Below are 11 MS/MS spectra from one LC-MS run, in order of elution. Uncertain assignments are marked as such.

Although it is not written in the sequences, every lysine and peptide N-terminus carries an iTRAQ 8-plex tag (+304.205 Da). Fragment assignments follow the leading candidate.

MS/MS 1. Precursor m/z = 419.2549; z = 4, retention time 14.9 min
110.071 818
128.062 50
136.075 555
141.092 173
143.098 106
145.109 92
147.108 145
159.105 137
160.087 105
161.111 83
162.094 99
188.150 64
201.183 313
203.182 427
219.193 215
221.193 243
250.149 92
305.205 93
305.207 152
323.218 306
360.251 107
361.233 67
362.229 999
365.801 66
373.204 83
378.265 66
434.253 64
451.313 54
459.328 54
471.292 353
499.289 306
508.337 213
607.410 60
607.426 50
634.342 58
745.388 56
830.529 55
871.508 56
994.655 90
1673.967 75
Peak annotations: none
Likeliest peptide: no confident match

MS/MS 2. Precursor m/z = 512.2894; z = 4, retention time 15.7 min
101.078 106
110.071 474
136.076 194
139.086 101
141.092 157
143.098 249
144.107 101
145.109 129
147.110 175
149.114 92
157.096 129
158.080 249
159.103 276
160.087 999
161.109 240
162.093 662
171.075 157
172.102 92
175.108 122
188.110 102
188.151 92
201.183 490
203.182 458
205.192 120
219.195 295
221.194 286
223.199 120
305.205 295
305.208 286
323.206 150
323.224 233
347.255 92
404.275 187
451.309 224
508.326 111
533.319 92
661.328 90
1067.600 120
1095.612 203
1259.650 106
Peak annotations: none
Likeliest peptide: no confident match

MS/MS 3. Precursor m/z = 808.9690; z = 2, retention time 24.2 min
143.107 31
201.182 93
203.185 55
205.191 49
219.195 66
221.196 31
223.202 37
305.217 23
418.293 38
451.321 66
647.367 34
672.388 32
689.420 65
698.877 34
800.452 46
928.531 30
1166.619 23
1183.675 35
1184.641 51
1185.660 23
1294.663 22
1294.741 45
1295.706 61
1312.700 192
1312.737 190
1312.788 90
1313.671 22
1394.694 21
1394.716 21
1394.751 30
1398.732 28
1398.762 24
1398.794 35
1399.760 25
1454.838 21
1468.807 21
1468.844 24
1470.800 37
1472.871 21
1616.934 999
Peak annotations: 451.321 (y1+), 418.293 (b1+), 689.420 (b3+), 1166.619 (b6+), 672.388 (b3-NH3+), 800.452 (precursor-NH3++), 1616.934 (precursor+)
Likeliest peptide: IRDWYQK, probability 90%
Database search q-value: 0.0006

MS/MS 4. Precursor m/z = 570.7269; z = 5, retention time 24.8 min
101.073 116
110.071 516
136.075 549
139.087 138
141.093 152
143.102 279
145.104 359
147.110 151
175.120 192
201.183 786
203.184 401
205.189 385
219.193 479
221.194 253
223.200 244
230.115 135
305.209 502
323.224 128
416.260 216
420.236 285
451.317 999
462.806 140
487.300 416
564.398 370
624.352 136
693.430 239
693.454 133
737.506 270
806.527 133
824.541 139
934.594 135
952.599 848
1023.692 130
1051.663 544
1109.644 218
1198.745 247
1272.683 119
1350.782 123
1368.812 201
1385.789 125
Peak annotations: 451.317 (y1+), 564.398 (y2+), 693.430 (y3+), 737.506 (b1+), 824.541 (b2+), 952.599 (b3+), 1051.663 (b4+), 1198.745 (b5+), 806.527 (b2-H2O+), 934.594 (b3-H2O+), 1368.812 (b7-H2O+), 305.209 (intact tag)
Likeliest peptide: KSQVFSTAADGQTQVEIK, probability 90%
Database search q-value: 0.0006 | Species: Felis catus

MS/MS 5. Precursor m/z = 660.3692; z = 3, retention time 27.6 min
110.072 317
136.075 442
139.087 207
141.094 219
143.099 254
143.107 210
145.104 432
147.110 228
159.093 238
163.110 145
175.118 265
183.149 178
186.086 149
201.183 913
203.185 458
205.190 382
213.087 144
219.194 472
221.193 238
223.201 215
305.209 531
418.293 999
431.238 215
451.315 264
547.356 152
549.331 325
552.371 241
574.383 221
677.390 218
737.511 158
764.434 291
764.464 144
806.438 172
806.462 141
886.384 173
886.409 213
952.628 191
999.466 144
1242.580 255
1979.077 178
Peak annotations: 175.118 (y1+), 431.238 (y4+), 886.409 (y7+), 1242.580 (y10+), 737.511 (b1+), 547.356 (b4++), 952.628 (a3+), 136.075 (Y immonium), 159.093 (W immonium)
Likeliest peptide: KGWLYYEAGQR, probability 90%
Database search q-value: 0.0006 | Species: Felis catus

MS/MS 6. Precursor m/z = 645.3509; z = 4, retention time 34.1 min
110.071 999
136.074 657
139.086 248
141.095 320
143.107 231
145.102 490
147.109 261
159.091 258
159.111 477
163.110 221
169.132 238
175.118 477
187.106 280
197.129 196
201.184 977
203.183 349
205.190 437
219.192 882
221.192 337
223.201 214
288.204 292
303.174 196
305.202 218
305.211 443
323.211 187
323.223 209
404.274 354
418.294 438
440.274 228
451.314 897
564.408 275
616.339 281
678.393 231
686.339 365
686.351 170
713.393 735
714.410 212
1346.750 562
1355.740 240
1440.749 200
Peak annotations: none
Likeliest peptide: unidentified

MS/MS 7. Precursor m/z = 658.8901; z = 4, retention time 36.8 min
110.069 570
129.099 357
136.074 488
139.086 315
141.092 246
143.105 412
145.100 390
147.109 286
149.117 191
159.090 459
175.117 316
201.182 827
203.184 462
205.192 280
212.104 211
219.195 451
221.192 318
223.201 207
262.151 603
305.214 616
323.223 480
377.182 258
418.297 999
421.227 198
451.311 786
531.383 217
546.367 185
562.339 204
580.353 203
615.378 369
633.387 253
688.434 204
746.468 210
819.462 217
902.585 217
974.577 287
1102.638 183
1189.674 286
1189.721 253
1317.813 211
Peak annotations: 451.311 (y1+), 580.353 (y2+), 418.297 (b1+), 633.387 (b3+), 746.468 (b4+), 974.577 (b6+), 562.339 (y2-H2O+), 615.378 (b3-H2O+), 305.214 (intact tag)
Likeliest peptide: IQSLLDIQEKEFEK, probability 75%

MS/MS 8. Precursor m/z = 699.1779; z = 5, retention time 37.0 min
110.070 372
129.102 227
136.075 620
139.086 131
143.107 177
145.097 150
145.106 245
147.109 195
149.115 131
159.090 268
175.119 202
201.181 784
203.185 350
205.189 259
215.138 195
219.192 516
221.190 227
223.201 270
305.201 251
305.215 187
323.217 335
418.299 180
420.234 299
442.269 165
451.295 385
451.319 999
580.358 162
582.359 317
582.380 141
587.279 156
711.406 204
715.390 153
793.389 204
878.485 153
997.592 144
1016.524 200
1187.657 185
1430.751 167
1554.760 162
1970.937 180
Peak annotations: none
Likeliest peptide: no reliable match

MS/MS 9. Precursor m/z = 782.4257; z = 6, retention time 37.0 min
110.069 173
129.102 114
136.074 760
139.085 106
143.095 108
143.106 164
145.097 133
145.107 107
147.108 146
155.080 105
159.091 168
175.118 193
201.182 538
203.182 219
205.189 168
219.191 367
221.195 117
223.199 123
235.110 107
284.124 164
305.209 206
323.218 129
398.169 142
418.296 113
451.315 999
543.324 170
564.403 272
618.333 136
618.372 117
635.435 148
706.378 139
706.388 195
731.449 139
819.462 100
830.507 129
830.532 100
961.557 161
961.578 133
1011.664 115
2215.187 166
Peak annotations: 451.315 (y1+), 564.403 (y2+), 731.449 (b4+), 830.507 (b5+), 961.557 (b6+), 2215.187 (b14+), 284.124 (int(PGE)), 398.169 (int(PGEN)), 110.069 (H immonium)
Likeliest peptide: GQQLVMMPNKHNVEVLGILSDDVETDSVAPGENLK, probability 60%

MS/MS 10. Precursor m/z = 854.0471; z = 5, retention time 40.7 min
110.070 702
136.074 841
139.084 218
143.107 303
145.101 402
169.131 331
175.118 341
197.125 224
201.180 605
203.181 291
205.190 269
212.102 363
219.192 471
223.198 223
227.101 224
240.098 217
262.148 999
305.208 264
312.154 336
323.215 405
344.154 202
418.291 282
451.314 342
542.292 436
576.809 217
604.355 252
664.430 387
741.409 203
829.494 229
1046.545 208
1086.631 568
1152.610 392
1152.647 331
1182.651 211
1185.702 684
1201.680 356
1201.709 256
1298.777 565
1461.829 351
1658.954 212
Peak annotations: none
Likeliest peptide: no confident match

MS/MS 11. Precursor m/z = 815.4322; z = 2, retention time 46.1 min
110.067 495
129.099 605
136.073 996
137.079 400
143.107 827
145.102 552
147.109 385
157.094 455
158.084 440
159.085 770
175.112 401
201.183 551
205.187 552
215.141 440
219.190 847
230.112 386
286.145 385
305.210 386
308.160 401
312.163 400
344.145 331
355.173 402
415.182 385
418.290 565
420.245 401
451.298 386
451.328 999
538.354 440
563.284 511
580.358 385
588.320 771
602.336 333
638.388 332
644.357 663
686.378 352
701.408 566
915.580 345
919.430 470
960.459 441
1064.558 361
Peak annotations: none
Likeliest peptide: none found

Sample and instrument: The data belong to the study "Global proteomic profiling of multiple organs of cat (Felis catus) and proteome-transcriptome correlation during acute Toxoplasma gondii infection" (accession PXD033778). The sample was prepared from Felis catus. Experimental condition: time: 7 days post-infection. Proteolysis was carried out with trypsin. MS used: TripleTOF 5600.